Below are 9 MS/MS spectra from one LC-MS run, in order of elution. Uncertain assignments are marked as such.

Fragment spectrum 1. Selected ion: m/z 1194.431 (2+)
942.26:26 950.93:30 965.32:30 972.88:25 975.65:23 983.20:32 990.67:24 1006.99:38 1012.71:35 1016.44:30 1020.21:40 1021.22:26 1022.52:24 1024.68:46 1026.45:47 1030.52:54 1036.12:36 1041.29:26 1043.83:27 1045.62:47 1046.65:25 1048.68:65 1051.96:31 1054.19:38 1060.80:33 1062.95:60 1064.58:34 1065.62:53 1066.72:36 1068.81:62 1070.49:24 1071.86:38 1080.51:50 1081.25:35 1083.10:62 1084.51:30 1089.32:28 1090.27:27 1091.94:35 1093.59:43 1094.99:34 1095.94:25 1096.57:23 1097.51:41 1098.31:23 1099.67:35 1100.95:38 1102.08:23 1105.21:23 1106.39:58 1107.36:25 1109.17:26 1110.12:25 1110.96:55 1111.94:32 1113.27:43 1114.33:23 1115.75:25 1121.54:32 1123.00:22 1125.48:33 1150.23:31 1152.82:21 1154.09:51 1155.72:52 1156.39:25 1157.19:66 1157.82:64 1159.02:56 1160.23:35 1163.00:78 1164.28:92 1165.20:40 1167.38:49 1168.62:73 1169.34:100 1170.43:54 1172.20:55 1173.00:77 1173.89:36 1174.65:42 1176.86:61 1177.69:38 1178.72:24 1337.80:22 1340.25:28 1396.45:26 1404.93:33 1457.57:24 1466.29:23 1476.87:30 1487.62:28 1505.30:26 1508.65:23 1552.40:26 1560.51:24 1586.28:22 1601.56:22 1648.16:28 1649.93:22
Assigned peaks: -
Candidates: no reliable match
Neutral mass: 2386.847 Da

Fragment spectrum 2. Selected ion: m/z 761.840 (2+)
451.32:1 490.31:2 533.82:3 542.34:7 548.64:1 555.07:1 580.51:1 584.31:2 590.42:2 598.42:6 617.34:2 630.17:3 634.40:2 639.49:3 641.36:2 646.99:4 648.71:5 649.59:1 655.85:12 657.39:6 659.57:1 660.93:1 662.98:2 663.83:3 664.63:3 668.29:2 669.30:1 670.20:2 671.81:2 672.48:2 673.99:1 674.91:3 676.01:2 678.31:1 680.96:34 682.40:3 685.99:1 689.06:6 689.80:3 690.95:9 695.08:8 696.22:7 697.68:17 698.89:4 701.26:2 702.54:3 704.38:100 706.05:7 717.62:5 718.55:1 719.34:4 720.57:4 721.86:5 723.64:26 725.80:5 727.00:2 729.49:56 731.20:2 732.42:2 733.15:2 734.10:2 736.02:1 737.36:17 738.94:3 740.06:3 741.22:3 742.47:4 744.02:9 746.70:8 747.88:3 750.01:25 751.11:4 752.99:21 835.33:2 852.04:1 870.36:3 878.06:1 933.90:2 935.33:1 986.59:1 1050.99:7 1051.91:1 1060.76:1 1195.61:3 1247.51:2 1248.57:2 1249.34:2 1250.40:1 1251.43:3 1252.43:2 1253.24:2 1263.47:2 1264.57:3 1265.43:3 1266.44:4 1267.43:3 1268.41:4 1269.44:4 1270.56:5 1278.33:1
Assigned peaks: -
Candidates: unknown
Neutral mass: 1521.665 Da

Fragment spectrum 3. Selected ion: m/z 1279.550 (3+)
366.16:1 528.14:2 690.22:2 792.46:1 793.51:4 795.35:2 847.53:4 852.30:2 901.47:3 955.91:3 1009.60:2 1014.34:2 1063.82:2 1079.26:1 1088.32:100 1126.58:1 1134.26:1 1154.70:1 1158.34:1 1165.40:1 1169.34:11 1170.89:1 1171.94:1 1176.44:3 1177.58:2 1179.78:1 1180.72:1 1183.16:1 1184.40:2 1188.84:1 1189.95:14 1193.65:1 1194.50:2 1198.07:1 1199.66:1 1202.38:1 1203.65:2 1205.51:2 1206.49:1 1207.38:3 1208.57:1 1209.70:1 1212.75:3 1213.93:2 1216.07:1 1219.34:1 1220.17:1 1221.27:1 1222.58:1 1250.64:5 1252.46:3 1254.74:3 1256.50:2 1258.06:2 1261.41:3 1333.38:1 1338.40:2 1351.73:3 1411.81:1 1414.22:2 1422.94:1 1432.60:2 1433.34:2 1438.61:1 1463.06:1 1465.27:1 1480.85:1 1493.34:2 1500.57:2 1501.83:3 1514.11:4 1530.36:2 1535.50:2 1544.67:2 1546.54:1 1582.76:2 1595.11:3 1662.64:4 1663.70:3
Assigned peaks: -
Candidates: unassigned
Neutral mass: 3835.628 Da

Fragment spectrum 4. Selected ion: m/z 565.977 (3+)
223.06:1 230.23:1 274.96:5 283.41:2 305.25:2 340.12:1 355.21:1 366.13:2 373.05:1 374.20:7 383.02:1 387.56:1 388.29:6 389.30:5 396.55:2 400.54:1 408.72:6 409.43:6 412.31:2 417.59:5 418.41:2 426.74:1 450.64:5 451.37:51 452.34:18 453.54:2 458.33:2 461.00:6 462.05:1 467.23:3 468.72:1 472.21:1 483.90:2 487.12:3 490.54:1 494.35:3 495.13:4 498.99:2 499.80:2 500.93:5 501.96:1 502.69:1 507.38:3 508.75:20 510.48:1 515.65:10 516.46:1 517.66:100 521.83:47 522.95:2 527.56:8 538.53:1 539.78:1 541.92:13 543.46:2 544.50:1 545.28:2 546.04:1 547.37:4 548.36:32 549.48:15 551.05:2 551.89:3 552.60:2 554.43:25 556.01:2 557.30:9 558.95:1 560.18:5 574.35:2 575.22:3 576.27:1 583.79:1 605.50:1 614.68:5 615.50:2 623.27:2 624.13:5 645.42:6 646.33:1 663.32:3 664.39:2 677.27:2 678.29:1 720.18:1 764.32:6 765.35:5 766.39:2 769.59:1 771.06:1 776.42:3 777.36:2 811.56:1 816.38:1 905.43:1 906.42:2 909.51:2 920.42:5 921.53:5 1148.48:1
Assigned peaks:
- y1, 451.37
- y1 isotope, 452.34
- y5++, 461.00
- b6-H2O++ or b6-NH3++, 508.75
- b6++, 517.66
- y2, 548.36
- y2 isotope, 549.48
- y3-H2O, 645.42
- y3-H2O isotope, 646.33
- y3, 663.32
- b4, 776.42
- y5, 920.42
Candidates: {"[TMTpro]-EGWVEQDPK[TMTpro]": "fair"}
Neutral mass: 1694.909 Da

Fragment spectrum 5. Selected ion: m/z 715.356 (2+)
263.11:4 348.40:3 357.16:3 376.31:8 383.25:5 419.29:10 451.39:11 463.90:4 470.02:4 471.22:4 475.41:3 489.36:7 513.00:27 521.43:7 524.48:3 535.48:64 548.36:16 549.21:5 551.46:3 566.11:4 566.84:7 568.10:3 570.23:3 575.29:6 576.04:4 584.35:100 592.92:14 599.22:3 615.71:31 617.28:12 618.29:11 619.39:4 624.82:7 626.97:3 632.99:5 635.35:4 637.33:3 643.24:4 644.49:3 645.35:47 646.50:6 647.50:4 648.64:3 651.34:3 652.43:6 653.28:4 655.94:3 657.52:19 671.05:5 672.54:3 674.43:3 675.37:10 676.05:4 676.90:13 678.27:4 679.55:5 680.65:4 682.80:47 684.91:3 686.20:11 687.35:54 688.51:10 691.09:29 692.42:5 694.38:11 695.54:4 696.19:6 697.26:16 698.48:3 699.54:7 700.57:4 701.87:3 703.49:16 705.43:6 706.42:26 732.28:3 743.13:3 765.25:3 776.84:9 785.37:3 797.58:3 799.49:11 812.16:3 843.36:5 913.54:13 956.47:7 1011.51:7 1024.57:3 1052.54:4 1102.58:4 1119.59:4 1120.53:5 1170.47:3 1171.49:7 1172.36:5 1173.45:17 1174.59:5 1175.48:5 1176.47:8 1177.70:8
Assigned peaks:
- b1, 376.31
- y3, 470.02
- b2, 489.36
- y4, 584.35
- y5-H3PO4, 599.22
- y5, 697.26
- precursor-H2O++, 706.42
- y7-H3PO4, 843.36
- y8-H3PO4, 956.47
Candidates: {"[TMTpro]-AIEDLNQS[Phospho]R": "speculative"}
Neutral mass: 1428.697 Da

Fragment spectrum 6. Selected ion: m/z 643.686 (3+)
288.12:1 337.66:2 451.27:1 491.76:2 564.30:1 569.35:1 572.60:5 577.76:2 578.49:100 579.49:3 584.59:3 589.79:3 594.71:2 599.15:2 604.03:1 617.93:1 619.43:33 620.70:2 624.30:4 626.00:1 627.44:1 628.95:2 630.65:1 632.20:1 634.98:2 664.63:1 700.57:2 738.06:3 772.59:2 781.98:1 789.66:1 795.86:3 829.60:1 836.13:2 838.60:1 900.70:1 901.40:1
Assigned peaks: -
Candidates: none found
Neutral mass: 1928.036 Da

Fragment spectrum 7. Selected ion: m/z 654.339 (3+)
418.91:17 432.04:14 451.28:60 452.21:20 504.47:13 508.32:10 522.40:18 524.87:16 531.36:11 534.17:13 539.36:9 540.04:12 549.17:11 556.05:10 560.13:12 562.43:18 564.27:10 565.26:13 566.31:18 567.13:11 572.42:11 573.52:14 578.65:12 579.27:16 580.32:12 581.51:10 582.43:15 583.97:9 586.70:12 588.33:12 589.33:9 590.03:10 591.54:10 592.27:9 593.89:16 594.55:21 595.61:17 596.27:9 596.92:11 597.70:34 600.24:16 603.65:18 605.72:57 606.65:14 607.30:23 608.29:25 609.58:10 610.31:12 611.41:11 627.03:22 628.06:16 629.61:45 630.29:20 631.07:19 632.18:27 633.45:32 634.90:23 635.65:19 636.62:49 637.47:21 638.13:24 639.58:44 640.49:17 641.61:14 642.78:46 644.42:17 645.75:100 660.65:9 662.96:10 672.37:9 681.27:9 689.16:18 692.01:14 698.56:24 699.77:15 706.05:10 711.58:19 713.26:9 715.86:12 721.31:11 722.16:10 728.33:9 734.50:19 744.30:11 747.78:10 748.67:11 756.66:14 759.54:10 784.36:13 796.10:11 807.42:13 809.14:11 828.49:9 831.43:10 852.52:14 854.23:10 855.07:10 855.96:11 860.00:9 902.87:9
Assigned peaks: -
Candidates: no peptide assigned
Neutral mass: 1959.995 Da

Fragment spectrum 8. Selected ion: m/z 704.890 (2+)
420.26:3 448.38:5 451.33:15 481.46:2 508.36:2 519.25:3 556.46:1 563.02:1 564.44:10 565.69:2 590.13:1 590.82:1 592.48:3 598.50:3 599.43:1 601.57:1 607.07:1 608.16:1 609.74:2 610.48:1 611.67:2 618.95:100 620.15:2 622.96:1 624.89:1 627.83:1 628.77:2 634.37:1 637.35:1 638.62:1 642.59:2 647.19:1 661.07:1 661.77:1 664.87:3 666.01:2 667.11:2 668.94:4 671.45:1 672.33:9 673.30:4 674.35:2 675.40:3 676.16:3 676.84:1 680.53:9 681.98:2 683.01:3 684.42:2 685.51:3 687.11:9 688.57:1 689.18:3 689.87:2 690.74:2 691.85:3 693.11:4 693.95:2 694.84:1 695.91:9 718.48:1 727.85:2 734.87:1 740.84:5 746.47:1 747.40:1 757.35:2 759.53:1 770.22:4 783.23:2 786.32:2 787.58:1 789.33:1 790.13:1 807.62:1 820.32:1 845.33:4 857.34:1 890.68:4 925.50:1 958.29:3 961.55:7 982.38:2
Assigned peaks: -
Candidates: no confident match
Neutral mass: 1407.765 Da

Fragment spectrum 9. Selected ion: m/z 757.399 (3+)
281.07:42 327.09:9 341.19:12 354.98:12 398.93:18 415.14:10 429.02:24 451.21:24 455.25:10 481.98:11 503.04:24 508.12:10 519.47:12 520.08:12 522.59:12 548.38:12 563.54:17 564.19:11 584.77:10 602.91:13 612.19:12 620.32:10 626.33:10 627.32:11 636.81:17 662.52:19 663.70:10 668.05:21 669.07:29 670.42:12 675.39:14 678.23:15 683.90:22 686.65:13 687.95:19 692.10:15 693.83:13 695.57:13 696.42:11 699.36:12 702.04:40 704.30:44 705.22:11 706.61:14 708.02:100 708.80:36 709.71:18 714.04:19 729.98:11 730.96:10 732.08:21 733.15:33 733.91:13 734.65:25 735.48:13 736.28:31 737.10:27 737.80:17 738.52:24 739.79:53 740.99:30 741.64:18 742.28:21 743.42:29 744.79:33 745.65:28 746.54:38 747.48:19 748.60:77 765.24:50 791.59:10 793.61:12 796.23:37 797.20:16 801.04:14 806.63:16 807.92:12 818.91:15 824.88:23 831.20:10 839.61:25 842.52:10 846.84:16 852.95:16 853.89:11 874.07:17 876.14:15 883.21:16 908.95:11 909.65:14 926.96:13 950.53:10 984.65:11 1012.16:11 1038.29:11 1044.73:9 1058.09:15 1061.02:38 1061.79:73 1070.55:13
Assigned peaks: -
Candidates: no reliable match
Neutral mass: 2269.175 Da

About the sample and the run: organism=Mus musculus. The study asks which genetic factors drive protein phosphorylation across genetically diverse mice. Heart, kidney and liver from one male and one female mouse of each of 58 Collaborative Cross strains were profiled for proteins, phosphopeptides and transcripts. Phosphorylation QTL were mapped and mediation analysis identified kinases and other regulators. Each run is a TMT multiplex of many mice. Sample conditions: strain: Collaborative Cross strains (mixed in multiplex); material: kidney; treatment: fasted 6 hours; extract: Fe-NTA phosphopeptide enrichment; multiplexed samples: male and female mice of 58 Collaborative Cross strains plus pooled reference. The protein sample was treated with trypsin for digestion. Spectra were acquired by CID fragmentation. MS2 resolution: low (0.5 m/z tolerance).